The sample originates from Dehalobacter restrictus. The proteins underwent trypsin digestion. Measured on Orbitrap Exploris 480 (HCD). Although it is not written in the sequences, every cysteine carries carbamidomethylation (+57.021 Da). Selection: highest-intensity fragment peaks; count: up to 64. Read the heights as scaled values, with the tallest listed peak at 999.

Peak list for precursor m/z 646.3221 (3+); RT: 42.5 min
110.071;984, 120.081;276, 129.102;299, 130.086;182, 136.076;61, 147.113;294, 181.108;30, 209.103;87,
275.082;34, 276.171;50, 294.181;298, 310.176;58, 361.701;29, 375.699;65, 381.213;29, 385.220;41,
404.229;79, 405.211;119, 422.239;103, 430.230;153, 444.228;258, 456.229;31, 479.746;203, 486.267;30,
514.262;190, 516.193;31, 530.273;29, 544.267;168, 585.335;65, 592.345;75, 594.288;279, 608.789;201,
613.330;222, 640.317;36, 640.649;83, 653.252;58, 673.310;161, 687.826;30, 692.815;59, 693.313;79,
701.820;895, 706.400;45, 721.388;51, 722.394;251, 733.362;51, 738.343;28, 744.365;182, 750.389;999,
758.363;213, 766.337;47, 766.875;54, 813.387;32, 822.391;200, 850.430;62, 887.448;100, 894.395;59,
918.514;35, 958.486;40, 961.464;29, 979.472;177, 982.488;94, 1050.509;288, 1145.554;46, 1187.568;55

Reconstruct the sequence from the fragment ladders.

The 3+ precursor ion, m/z 646.3221, has neutral mass 1935.944 Da.

y fragments, read from the C-terminus, starting with one water and one proton (19.018):
y1 147.113: +128.095 = K
y2 294.181: +147.068 = F
y3 422.239: +128.058 = Q
y5 592.345: +170.106 = a gap consistent with A + V, or G + L/I
y6 721.388: +129.043 = E
y7 850.430: +129.042 = E
y8 979.472: +129.042 = E
y9 1050.509: +71.037 = A
y10 1187.568: +137.059 = H
MH+ - last y ion: 749.38 = a gap that this step does not resolve

b ions, from the N-terminus, starting at a proton (1.007):
b? 385.220: +384.213 = a gap that this step does not resolve
b? 514.262: +129.042 = E
b? 613.330: +99.068 = V
b? 750.389: +137.059 = H
b? 887.448: +137.059 = H
b? 958.486: +71.038 = A

That gives <384.213>EVHHAEEE<170.106>QFK; these steps do not settle the rest.

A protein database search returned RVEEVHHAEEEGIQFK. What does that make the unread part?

The gap of 384.213 is RVE, calculated 384.212.
The gap of 170.106 is GI, calculated 170.106.
The whole peptide comes to 1935.944 Da, against 1935.944 measured.

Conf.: secure, 99%
Marked peaks: 110.071 [immonium H], 120.081 [b2-NH3²⁺], 129.102 [y1-H2O], 130.086 [y1-NH3], 147.113 [y1], 181.108 [int. HA-CO], 209.103 [int. HA], 276.171 [y2-H2O], 294.181 [y2], 375.699 [b6²⁺], 385.220 [b3], 404.229 [y3-H2O], 405.211 [y3-NH3], 422.239 [y3], 444.228 [b7²⁺], 479.746 [b8²⁺], 486.267 [a4], 514.262 [b4], 544.267 [b9²⁺], 585.335 [a5], 592.345 [y5], 594.288 [y10²⁺], 608.789 [b10²⁺], 613.330 [b5], 640.317 [precursor-H2O³⁺], 640.649 [precursor-NH3³⁺], 673.310 [b11²⁺], 692.815 [b12-H2O²⁺], 693.313 [b12-NH3²⁺], 701.820 [b12²⁺], 721.388 [y6], 722.394 [a6], 733.362 [b6-NH3], 750.389 [b6], 758.363 [b13²⁺], 813.387 [b14-H2O²⁺], 822.391 [b14²⁺], 850.430 [y7], 887.448 [b7], 958.486 [b8], 961.464 [y8-H2O], 979.472 [y8], 1050.509 [y9], 1187.568 [y10]